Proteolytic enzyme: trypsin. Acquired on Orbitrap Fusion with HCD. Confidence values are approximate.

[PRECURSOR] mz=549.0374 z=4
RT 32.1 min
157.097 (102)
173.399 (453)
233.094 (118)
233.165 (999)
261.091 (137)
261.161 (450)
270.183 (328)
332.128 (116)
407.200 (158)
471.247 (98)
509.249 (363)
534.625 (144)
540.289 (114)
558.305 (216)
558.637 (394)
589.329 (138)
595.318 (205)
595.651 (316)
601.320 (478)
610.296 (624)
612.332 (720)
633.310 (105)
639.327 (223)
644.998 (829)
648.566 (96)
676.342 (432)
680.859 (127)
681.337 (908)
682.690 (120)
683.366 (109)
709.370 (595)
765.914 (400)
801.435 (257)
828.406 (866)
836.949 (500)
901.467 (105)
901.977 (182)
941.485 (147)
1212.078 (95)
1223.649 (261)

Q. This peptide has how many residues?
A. A total of 21 residues.

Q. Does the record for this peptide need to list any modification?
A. Yes. Reportable: deamidation on Q4.

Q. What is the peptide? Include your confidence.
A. FLMQ[Deamidated]AAIGHPLTVHGTGGQTR
Estimated confidence: 0.90
Other contenders: FLMQAAIGHPLTVHGTGGQTR as its M+1 isotope - 0.05
Deamidation and a 13C precursor both add about 1 Da.

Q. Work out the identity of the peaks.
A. 233.165 -> a2; 644.998 -> y19+++; 612.332 -> y12++; 709.370 -> y14++; 836.949 -> y17++; 601.320 -> y18+++; 261.161 -> b2; 676.342 -> y7; 765.914 -> y15++; 558.637 -> y17+++ isotope; 1223.649 -> y12; 801.435 -> y16++; 558.305 -> y17+++; 407.200 -> y8++; 534.625 -> y16+++; 261.091 -> int MQ[Deamidated]; 680.859 -> y13++; 682.690 -> y20+++; 233.094 -> int MQ[Deamidated]-CO; 332.128 -> int MQ[Deamidated]A; 901.467 -> y18++

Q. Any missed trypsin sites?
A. It has none.

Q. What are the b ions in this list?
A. b2.